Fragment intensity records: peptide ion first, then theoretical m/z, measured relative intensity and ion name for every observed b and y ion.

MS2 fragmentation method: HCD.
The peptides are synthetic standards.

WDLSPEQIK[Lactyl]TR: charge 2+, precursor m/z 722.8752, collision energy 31
175.119 ... 16.11% [y1]
276.167 ... 11.40% [y2]
302.114 ... 46.39% [b2]
359.216 ... 1.52% [y5++]
415.198 ... 19.76% [b3]
472.264 ... 19.45% [y7++]
476.283 ... 17.86% [y3]
502.230 ... 1.76% [b4]
515.780 ... 4.30% [y8++]
589.367 ... 8.78% [y4]
599.282 ... 2.79% [b5]
629.836 ... 1.66% [y10++]
717.425 ... 24.83% [y5]
846.468 ... 10.83% [y6]
943.521 ... 100.00% [y7]
969.468 ... 1.84% [b8]
1143.637 ... 21.04% [y9]
1258.664 ... 8.61% [y10]

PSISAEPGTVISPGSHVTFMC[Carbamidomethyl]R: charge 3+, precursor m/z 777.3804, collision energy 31
175.119 ... 62.26% [y1]
185.092 ... 100.00% [b2]
298.176 ... 27.71% [b3]
335.150 ... 6.48% [y2]
385.208 ... 40.55% [b4]
407.191 ... 13.54% [y6++]
456.245 ... 13.98% [b5]
466.190 ... 7.89% [y3]
475.720 ... 19.51% [y7++]
519.236 ... 4.10% [y8++]
547.747 ... 1.47% [y9++]
585.288 ... 37.48% [b6]
596.273 ... 48.00% [y10++]
639.790 ... 53.27% [y11++]
696.332 ... 9.79% [y12++]
714.306 ... 16.08% [y5]
745.866 ... 8.54% [y13++]
759.383 ... 62.11% [b16++]
813.375 ... 7.96% [y6]
859.441 ... 3.91% [b18++]
873.427 ... 91.75% [y16++]
937.948 ... 22.51% [y17++]
939.478 ... 5.96% [b10]
950.434 ... 9.74% [y7]
973.467 ... 13.18% [y18++]
1016.983 ... 3.31% [y19++]
1037.466 ... 5.88% [y8]
1052.562 ... 0.97% [b11]
1073.525 ... 3.01% [y20++]
1094.487 ... 6.24% [y9]
1139.594 ... 3.13% [b12]
1191.540 ... 65.33% [y10]
1278.572 ... 51.56% [y11]
1391.656 ... 31.96% [y12]
1490.724 ... 3.94% [y13]
1591.772 ... 4.42% [y14]
1745.846 ... 7.70% [y16]

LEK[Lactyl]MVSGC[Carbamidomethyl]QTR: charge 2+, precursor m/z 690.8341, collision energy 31
175.119 ... 12.51% [y1]
243.134 ... 22.18% [b2]
276.167 ... 7.65% [y2]
404.225 ... 7.46% [y3]
409.210 ... 0.26% [b7++]
443.250 ... 100.00% [b3]
574.291 ... 11.46% [b4]
621.277 ... 7.98% [y5]
708.309 ... 0.21% [y6]
760.391 ... 0.55% [b6]
817.412 ... 0.50% [b7]
977.443 ... 2.14% [b8]

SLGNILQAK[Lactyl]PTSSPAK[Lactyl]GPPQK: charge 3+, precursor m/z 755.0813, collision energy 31
147.113 ... 100.00% [y1]
201.123 ... 67.68% [b2]
258.145 ... 48.56% [b3]
275.171 ... 39.06% [y2]
363.711 ... 2.38% [y6++]
372.188 ... 42.63% [b4]
372.224 ... 8.76% [y3]
447.756 ... 30.88% [y8++]
469.277 ... 36.21% [y4]
485.272 ... 21.08% [b5]
499.287 ... 3.77% [b9++]
526.298 ... 50.39% [y5]
585.312 ... 2.60% [y11++]
633.838 ... 11.79% [y12++]
726.414 ... 25.61% [y6]
797.452 ... 15.92% [y7]
889.986 ... 7.80% [y16++]
894.504 ... 88.57% [y8]
946.510 ... 14.31% [b18++]
981.536 ... 4.99% [y9]
997.568 ... 9.79% [b9]
1003.549 ... 4.73% [y18++]
1068.568 ... 37.55% [y10]
1169.616 ... 4.53% [y11]
1266.669 ... 47.41% [y12]
1537.822 ... 3.72% [y14]

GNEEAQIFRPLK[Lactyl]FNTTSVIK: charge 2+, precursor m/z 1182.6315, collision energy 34
147.113 ... 73.83% [y1]
172.072 ... 24.13% [b2]
260.197 ... 100.00% [y2]
301.114 ... 31.93% [b3]
359.265 ... 23.02% [y3]
430.157 ... 14.84% [b4]
446.297 ... 48.61% [y4]
501.194 ... 27.64% [b5]
547.345 ... 29.03% [y5]
629.253 ... 29.39% [b6]
742.337 ... 14.38% [b7]
1045.506 ... 69.48% [b9]
1255.643 ... 38.23% [b11]
1319.757 ... 31.01% [y11]
1455.759 ... 39.92% [b12]
1602.828 ... 21.34% [b13]

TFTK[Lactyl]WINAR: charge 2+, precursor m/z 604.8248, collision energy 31
175.119 ... 57.91% [y1]
246.156 ... 9.99% [y2]
249.123 ... 47.75% [b2]
360.199 ... 41.50% [y3]
368.687 ... 0.84% [b5++]
430.243 ... 23.22% [y6++]
473.283 ... 41.09% [y4]
480.767 ... 9.14% [y7++]
554.301 ... 6.67% [y8++]
659.362 ... 100.00% [y5]
859.478 ... 48.24% [y6]
960.526 ... 96.63% [y7]

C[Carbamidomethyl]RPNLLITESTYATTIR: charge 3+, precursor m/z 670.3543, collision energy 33
175.119 ... 27.12% [y1]
264.621 ... 1.91% [b4++]
288.203 ... 8.25% [y2]
317.139 ... 3.70% [b2]
321.163 ... 14.09% [b5++]
377.705 ... 12.40% [b6++]
389.251 ... 7.26% [y3]
434.247 ... 7.67% [b7++]
484.771 ... 9.48% [b8++]
490.298 ... 30.69% [y4]
528.235 ... 17.75% [b4]
561.336 ... 50.88% [y5]
641.319 ... 76.95% [b5]
724.399 ... 51.27% [y6]
754.403 ... 100.00% [b6]
760.382 ... 3.72% [b13++]
798.436 ... 3.21% [y14++]
825.446 ... 34.79% [y7]
867.487 ... 50.39% [b7]
912.479 ... 65.04% [y8]
968.535 ... 7.89% [b8]
1041.521 ... 25.88% [y9]
1097.577 ... 8.71% [b9]
1142.569 ... 46.44% [y10]
1184.609 ... 3.31% [b10]
1255.653 ... 12.44% [y11]
1285.657 ... 3.52% [b11]

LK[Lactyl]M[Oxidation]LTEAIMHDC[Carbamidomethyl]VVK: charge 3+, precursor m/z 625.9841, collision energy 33
147.113 ... 79.93% [y1]
173.128 ... 31.52% [y3++]
246.181 ... 30.35% [y2]
310.657 ... 6.77% [y5++]
314.207 ... 100.00% [b2]
438.231 ... 6.67% [b7++]
461.243 ... 22.01% [b3]
804.417 ... 19.58% [b6]
875.454 ... 7.11% [b7]

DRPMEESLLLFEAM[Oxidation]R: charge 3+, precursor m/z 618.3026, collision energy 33
175.119 ... 16.36% [y1]
272.135 ... 3.90% [b2]
315.139 ... 2.59% [b5++]
322.154 ... 3.40% [y2]
335.155 ... 5.18% [y5++]
379.661 ... 3.47% [b6++]
391.697 ... 1.64% [y6++]
393.191 ... 24.67% [y3]
423.177 ... 7.03% [b7++]
479.719 ... 4.99% [b8++]
500.229 ... 4.80% [b4]
522.234 ... 47.39% [y4]
536.261 ... 4.53% [b9++]
629.271 ... 13.38% [b5]
669.302 ... 95.56% [y5]
758.314 ... 20.64% [b6]
782.387 ... 53.17% [y6]
845.346 ... 60.99% [b7]
895.471 ... 18.62% [y7]
958.430 ... 100.00% [b8]
1071.514 ... 68.90% [b9]
1184.598 ... 15.55% [b10]